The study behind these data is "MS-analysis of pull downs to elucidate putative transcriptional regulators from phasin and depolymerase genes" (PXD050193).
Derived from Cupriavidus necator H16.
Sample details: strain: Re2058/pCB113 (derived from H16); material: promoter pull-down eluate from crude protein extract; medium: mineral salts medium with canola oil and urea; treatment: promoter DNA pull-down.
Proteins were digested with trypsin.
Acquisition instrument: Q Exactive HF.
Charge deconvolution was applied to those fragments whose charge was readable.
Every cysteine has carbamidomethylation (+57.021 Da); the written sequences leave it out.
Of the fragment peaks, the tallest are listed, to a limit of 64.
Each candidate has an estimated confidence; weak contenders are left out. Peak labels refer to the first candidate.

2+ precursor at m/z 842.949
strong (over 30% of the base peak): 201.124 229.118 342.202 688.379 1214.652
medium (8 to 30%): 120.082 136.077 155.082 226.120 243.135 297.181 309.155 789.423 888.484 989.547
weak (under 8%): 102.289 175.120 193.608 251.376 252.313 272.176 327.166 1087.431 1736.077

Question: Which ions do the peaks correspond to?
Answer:
| m/z | ion |
|---|---|
| 175.120 | y1 +R |
| 272.176 | y2 +P |
| 688.379 | y6 |
| 789.423 | y7 +T |
| 888.484 | y8 +V |
| 989.547 | y9 +T |
| 1214.652 | y12 +PGA |
| 229.118 | b2 +DL |
| 342.202 | b3 +L |
| 201.124 | a2 |
| 155.082 | internal-PG |
| 226.120 | internal-PGA |
| 243.135 | internal-LE |
| 327.166 | internal-PGAT |
| 120.082 | imm F |

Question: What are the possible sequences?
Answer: DLLEPGATVTPFATPR (99%)